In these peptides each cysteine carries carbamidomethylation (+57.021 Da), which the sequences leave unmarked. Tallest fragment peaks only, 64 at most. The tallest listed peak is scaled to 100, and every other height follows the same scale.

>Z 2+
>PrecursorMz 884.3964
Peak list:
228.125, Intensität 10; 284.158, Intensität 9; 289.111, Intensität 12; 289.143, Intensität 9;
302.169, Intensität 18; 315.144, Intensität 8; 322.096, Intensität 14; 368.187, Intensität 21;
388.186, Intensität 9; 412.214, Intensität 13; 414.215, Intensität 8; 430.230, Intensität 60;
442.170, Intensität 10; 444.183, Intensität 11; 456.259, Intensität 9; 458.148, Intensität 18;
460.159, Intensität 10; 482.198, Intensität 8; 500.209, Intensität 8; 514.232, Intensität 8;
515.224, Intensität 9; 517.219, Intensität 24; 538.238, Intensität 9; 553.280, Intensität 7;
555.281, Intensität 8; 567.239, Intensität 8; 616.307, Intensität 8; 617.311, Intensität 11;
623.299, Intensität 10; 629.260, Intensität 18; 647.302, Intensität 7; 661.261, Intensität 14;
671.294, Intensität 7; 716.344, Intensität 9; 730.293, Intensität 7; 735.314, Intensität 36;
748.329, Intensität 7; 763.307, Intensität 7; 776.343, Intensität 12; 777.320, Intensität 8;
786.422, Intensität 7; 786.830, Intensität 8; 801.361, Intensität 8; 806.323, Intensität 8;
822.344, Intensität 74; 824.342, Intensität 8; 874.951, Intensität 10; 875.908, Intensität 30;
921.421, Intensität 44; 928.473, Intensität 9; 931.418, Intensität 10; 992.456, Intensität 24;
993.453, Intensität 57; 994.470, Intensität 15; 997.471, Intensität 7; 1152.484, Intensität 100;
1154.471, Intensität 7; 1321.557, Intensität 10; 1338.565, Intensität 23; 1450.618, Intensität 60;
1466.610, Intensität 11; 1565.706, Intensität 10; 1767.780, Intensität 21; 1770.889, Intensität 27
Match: TTVQWCAVSNSEEEK
Posterior probability: 99%
Close rivals: none
Formula: C73H114N20O29S
Theoretical neutral mass: 1766.7781 Da
Error: +0.1 ppm
Explained intensity: 49%
Cleavages seen: 8 of 14
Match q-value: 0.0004
Protein match: Lactotransferrin (Ltf, P08071)
Cleavage: one end was not made by the enzyme
Residues the ladder does not order: N10-K15
Peak labels: b3-H2O = 284.158; b3 = 302.169; internal QW = 315.144; internal VSNS = 388.186; b4-H2O = 412.214; internal VQW = 414.215; b4 = 430.230; y4-NH3 = 517.219; b5 = 616.307; y11-NH3^2+ = 661.261; y6 = 735.314; b6 = 776.343; y7 = 822.344; y8 = 921.421; y9 = 992.456; y10 = 1152.484; y11-NH3 = 1321.557; y11 = 1338.565; y12 = 1466.610; y13 = 1565.706; parent = 1767.780

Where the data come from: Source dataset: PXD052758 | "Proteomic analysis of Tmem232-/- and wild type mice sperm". Organism(s): Mus musculus. Cleavage enzyme: trypsin. Tandem mass spectra were obtained on timsTOF Pro. Processing: isotope clusters collapsed and converted to charge 1; other peaks left as measured.